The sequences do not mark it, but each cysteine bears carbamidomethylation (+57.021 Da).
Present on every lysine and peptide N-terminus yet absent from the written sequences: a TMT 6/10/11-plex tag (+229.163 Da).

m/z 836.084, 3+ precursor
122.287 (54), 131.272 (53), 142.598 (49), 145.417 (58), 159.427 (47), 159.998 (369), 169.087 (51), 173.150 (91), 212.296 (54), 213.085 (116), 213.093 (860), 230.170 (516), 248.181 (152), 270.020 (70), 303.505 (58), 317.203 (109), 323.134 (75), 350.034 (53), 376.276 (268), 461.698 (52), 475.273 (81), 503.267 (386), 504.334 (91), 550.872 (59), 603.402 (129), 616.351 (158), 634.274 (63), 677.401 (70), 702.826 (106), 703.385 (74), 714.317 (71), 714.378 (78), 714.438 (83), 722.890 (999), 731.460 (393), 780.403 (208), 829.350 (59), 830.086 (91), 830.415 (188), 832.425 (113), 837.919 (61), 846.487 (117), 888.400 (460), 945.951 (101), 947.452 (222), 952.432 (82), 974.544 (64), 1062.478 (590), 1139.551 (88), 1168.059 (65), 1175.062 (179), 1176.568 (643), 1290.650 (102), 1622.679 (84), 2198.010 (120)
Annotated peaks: 376.276: y1+ +K; 504.334: y2+ +Q; 603.402: y3+ +V; 731.460: y4+ +Q; 846.487: y5+ +D; 974.544: y6+ +Q; 722.890: y10++; 780.403: y11++ +D; 837.919: y12++ +D; 945.951: y14++ +SE; 317.203: b1+ +S; 503.267: b3+ +GE; 616.351: b4+ +I; 703.385: b5+ +S; 832.425: b6+ +E; 947.452: b7+ +D; 1062.478: b8+ +D; 702.826: b11++ +ARD; 888.400: b14++ +QQD; 952.432: b15++ +Q; 714.438: y4-NH3+; 714.378: y10-NH3++; 475.273: a3+; 830.086: parent-H2O+++; 830.415: parent-NH3+++; 230.170: tag ion
Peptide candidates:
  SGEISEDDARDQQDQVQK	firm, 99%
Modified residues: only the fixed ones
Calculated monoisotopic mass: 2505.2349 Da
Share of listed intensity explained: 60%
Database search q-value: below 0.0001
Protein's organism: Synechococcus elongatus
Measured neutral mass: 2505.230 Da
Residues whose order the peaks leave open: G2-E3, A9-D11

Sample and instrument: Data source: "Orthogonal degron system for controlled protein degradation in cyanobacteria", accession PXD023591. In terms of species, the sample is from Synechococcus elongatus PCC 7942 = FACHB-805. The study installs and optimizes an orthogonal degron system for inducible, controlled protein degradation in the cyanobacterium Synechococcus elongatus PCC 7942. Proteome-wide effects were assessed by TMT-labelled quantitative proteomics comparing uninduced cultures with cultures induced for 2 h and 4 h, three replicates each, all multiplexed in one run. Sample details: strain: PCC 7942; method: TMT labelling, nanoLC-MS/MS Q Exactive HF-X, HCD DDA; mixed conditions: uninduced, 2 h induced, 4 h induced degron system (3 replicates each). Digestion enzyme: trypsin.